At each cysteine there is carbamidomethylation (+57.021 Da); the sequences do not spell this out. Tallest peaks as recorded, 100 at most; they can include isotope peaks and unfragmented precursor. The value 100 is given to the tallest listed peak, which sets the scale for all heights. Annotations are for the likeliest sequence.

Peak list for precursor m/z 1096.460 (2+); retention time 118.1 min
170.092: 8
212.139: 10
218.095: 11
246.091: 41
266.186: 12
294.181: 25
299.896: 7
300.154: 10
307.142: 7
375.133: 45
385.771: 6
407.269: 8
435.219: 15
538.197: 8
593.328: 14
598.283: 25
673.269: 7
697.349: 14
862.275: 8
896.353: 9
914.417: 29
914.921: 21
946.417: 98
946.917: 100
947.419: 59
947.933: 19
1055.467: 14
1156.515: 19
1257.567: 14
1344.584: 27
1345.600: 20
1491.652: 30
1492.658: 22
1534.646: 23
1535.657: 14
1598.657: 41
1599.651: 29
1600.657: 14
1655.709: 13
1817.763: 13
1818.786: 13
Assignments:
y5	435.22
y6	598.28
y7	697.35
y10	1055.47
y11	1156.52
y12	1257.57
y13	1344.58
y14	1491.65
y16	1817.76
b2	246.09
b3	375.13
b4	538.20
a2	218.10
y14 isotope	1492.66
Call: NMEYYFSTTDNEVYGSGSK
Chance of being right: 0.99
PTMs: none | Formula: C95H134N22O36S | Share of listed intensity explained: 32% | Backbone bonds with an ion: 11 of 18 | From protein: Probable inorganic carbon transporter subunit DabA (dabA, O67026) | Residues whose order the peaks leave open: N1-M2, D10-E12, G15-K19

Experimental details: organism=Aquifex aeolicus. Sample conditions: strain: VF5; material: cells; medium: SME mineral medium with thiosulfate under H2/CO2; time: late exponential phase; extract: total protein extract (5% SDS), S-Trap digestion. Digestion protease: trypsin. Spectra from Q Exactive, fragmentation method HCD.